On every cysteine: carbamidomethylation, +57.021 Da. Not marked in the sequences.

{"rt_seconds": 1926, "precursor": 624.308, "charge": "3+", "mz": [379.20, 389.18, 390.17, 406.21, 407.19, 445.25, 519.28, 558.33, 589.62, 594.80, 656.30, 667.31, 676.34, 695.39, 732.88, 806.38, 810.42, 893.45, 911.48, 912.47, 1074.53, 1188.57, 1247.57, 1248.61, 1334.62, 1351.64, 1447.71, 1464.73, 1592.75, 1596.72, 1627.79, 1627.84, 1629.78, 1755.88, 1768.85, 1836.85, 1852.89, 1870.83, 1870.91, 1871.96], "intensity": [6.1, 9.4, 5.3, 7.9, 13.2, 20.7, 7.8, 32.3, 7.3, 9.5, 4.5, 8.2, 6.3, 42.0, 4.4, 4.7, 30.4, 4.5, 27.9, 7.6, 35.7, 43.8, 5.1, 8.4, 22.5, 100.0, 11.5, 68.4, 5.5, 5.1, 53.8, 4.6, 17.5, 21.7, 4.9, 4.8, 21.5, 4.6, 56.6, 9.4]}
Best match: N(+0.98)KYIYNYTDHLGNVR (25%)
Labelled peaks:
445.25 y4
558.33 y5
695.39 y6
810.42 y7
911.48 y8
1074.53 y9
1188.57 y10
594.80 y10++
1351.64 y11
1464.73 y12
1627.79 y13
1755.88 y14
407.19 b3
1334.62 y11-NH3
667.31 y11-H2O++
1447.71 y12-NH3
389.18 b3-H2O
390.17 b3-NH3
379.20 a3
1870.91 prec

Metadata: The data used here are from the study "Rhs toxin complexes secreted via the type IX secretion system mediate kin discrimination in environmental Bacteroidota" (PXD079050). Sample origin: Chryseobacterium nematophagum. Recorded for this sample: material: culture supernatant (secreted proteins); genotype: wild type; time: overnight culture; extract: TCA precipitation. The proteins underwent trypsin digestion. Instrument of acquisition: timsTOF HT.